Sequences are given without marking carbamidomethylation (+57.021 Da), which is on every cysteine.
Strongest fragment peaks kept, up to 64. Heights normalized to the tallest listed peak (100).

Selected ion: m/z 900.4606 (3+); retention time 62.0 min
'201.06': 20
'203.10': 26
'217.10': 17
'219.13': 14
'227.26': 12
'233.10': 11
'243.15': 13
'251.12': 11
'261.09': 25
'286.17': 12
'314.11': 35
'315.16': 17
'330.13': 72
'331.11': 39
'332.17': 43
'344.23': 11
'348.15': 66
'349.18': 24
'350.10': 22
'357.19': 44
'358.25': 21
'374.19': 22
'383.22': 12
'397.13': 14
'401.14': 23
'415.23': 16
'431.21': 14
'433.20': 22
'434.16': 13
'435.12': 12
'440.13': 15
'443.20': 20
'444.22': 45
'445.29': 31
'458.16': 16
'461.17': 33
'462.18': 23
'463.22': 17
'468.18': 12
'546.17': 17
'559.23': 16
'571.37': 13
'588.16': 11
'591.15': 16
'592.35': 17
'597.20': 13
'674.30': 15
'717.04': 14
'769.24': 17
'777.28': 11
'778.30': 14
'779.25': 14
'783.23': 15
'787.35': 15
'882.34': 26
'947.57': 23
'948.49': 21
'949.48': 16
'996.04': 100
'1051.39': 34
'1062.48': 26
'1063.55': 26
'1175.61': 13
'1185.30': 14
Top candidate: TTESYQPYIIETVHHLLDQVQGK - strong
Modified residues: none; Formula: C121H187N31O39; Monoisotopic mass: 2698.3602 Da; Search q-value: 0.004; Protein: Biotin biosynthesis cytochrome P450 (bioI, P53554); Species: Bacillus subtilis; Observed mass: 2698.360 Da
Peak labels:
'201.06': 20 (unknown)
'203.10': 26 (b2)
'217.10': 17 (unknown)
'219.13': 14 (unknown)
'227.26': 12 (unknown)
'233.10': 11 (unknown)
'243.15': 13 (unknown)
'251.12': 11 (unknown)
'261.09': 25 (unknown)
'286.17': 12 (unknown)
'314.11': 35 (y3-H2O or b3-H2O)
'315.16': 17 (unknown)
'330.13': 72 (unknown)
'331.11': 39 (unknown)
'332.17': 43 (y3 or b3)
'344.23': 11 (unknown)
'348.15': 66 (unknown)
'349.18': 24 (unknown)
'350.10': 22 (unknown)
'357.19': 44 (unknown)
'358.25': 21 (unknown)
'374.19': 22 (unknown)
'383.22': 12 (unknown)
'397.13': 14 (unknown)
'401.14': 23 (b4-H2O)
'415.23': 16 (unknown)
'431.21': 14 (y4)
'433.20': 22 (unknown)
'434.16': 13 (unknown)
'435.12': 12 (unknown)
'440.13': 15 (unknown)
'443.20': 20 (unknown)
'444.22': 45 (unknown)
'445.29': 31 (unknown)
'458.16': 16 (unknown)
'461.17': 33 (unknown)
'462.18': 23 (unknown)
'463.22': 17 (unknown)
'468.18': 12 (unknown)
'546.17': 17 (unknown)
'559.23': 16 (y5)
'571.37': 13 (unknown)
'588.16': 11 (unknown)
'591.15': 16 (unknown)
'592.35': 17 (unknown)
'597.20': 13 (unknown)
'674.30': 15 (y6)
'717.04': 14 (unknown)
'769.24': 17 (unknown)
'777.28': 11 (unknown)
'778.30': 14 (unknown)
'779.25': 14 (unknown)
'783.23': 15 (unknown)
'787.35': 15 (y7)
'882.34': 26 (unknown)
'947.57': 23 (unknown)
'948.49': 21 (unknown)
'949.48': 16 (unknown)
'996.04': 100 (y17^2+)
'1051.39': 34 (unknown)
'1062.48': 26 (unknown)
'1063.55': 26 (unknown)
'1175.61': 13 (b20-H2O^2+ or y20-H2O^2+)
'1185.30': 14 (unknown)

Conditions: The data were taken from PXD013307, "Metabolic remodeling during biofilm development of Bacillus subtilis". The sample under study is from Bacillus subtilis subsp. subtilis NCIB 3610 = ATCC 6051 = DSM 10. Sample details: strain: NCIB 3610; material: pellicle biofilm cells; time: 32 h. The proteins underwent trypsin digestion. Ion dissociation was performed by HCD. Fragment tolerance: 0.5 m/z.